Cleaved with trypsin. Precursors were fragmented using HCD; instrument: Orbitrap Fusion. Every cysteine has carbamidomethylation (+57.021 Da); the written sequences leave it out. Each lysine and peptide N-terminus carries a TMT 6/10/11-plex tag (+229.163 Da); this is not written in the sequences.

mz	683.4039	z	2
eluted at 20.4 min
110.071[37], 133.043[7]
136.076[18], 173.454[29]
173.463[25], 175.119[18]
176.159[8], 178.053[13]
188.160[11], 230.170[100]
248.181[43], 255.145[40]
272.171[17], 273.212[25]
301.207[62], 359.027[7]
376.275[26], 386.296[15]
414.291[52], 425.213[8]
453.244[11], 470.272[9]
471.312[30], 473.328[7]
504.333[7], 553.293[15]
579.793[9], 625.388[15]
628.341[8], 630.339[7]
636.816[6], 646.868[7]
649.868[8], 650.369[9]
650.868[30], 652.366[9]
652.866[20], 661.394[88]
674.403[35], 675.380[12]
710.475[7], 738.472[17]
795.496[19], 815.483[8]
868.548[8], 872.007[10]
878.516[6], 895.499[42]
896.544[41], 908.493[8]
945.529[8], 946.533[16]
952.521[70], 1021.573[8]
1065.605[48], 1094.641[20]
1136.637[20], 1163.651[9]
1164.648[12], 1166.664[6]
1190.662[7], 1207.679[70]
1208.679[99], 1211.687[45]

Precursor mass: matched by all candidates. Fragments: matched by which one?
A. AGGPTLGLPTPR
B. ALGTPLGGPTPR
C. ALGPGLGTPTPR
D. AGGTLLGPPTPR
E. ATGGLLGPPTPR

Choose C, ALGPGLGTPTPR. Totals of matched b and y ions: 7 for A, 11 for B, 15 for C, 7 for D and 7 for E.

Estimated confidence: 0.99
Fragment assignments: [(175.119, "y1"), (230.170, "whole tag"), (255.145, "y2-NH3"), (272.171, "y2"), (273.212, "a1"), (301.207, "b1"), (386.296, "a2"), (414.291, "b2"), (453.244, "y4-NH3"), (470.272, "y4"), (471.312, "b3"), (625.388, "b5"), (628.341, "y6"), (674.403, "p-H2O++"), (710.475, "a6"), (738.472, "b6"), (795.496, "b7"), (868.548, "a8"), (895.499, "y9"), (896.544, "b8"), (952.521, "y10"), (1065.605, "y11"), (1094.641, "b10")]